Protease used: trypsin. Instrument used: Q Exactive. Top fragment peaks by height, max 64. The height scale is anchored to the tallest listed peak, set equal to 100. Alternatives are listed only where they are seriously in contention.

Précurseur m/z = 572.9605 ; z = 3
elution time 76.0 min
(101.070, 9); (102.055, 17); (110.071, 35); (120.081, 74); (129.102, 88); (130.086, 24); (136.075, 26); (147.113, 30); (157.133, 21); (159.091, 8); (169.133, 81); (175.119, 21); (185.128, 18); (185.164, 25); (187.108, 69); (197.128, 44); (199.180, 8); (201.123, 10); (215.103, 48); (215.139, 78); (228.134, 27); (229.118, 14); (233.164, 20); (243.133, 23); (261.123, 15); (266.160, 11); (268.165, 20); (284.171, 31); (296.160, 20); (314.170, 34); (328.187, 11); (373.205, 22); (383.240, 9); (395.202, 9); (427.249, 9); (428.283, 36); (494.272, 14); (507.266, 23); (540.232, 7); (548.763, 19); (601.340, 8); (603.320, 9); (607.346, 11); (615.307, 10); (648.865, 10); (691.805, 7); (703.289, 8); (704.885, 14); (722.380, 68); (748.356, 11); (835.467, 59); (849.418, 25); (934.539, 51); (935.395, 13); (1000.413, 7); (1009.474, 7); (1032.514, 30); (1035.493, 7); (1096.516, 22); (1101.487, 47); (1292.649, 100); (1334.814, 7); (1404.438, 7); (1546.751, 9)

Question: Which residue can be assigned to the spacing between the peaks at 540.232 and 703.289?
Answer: Gap 163.057: tyrosine (Y), residue mass 163.063.

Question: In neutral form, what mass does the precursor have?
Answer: (m/z − 1.00728) × 3 = 1715.860 Da.

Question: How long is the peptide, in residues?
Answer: Number of residues: 15.

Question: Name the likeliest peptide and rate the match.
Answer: GGLLFKPGLMYDYDK
Assignment confidence: 0.99
Close rivals: n/a

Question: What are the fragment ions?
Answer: {"y1": 147.113, "y4": 540.232, "y5": 703.289, "y9": 1101.487, "y10²⁺": 615.307, "b3": 228.134, "b12": 1292.649, "y1-H2O": 129.102, "y1-NH3": 130.086, "int. PGL": 268.165, "immonium F": 120.081, "immonium Y": 136.075}

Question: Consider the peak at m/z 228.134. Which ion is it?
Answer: The signal at m/z 228.134 is annotated b3: the first 3 residues (GGL), charge 1+.